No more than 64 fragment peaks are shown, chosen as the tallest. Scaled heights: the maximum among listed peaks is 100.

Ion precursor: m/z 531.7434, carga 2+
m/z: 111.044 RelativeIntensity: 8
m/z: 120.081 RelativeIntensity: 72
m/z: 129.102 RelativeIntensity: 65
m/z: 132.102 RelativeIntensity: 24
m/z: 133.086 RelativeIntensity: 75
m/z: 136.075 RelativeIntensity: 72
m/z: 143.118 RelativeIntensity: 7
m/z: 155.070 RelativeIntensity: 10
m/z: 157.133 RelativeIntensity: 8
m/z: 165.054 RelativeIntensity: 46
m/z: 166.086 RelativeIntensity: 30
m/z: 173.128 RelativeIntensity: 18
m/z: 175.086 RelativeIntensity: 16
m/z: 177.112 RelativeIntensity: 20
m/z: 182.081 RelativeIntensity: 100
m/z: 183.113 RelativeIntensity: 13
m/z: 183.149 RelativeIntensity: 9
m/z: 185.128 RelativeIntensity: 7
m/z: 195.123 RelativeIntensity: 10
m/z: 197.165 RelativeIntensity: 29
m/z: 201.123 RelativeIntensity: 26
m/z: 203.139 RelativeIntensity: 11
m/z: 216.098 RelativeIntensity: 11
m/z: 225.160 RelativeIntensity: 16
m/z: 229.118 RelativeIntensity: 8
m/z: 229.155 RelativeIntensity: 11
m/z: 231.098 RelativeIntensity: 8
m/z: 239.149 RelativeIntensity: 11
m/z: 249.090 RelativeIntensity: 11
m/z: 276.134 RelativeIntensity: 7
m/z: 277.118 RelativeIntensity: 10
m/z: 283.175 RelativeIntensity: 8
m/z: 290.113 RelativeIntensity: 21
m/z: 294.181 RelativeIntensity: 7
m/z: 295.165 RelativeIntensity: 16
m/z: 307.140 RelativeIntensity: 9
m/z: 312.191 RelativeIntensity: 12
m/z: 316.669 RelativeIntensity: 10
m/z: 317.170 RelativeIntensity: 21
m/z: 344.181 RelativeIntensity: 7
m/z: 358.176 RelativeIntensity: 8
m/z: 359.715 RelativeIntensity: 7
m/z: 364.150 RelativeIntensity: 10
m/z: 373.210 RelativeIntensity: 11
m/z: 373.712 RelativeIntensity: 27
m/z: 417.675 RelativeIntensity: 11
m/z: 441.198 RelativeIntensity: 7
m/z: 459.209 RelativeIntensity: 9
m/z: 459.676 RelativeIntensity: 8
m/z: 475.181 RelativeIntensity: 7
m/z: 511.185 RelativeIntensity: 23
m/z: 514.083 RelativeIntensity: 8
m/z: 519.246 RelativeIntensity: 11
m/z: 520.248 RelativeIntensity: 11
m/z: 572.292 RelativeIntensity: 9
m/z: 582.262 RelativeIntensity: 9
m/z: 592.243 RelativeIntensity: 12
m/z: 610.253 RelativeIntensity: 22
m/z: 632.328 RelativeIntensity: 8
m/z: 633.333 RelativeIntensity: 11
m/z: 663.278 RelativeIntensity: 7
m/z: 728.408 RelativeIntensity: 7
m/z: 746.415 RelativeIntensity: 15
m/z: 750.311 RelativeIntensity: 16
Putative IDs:
1. M(ox)TFDVASLY, 99%
Formula: C48H71N9O16S; Calculated monoisotopic mass: 1061.4739 Da; Explained intensity: 32%; Cleavages seen: 5 of 8; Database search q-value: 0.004; Source protein: BTB/POZ domain-containing protein 9 (BTBD9, Q96Q07); Position in protein: 144-152; Taxon: Homo sapiens
Assignments: 182.081 (y1 +Y); 295.165 (y2 +L); 249.090 (b2 +M(ox)T); 511.185 (b4 +FD); 610.253 (b5 +V); 592.243 (b5-H2O); 663.278 (b6-H2O); 750.311 (b7-H2O); 582.262 (a5); 364.150 (int TFD); 120.081 (immonium F); 136.075 (immonium Y)

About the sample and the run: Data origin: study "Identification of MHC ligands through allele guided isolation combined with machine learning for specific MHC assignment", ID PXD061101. This one is from Homo sapiens. Sample conditions: strain: LP-1; material: cell line MHC class I immunopeptides; extract: 50% acetonitrile C18 elution. No protease was used to prepare these peptides. Acquired on Q Exactive with HCD.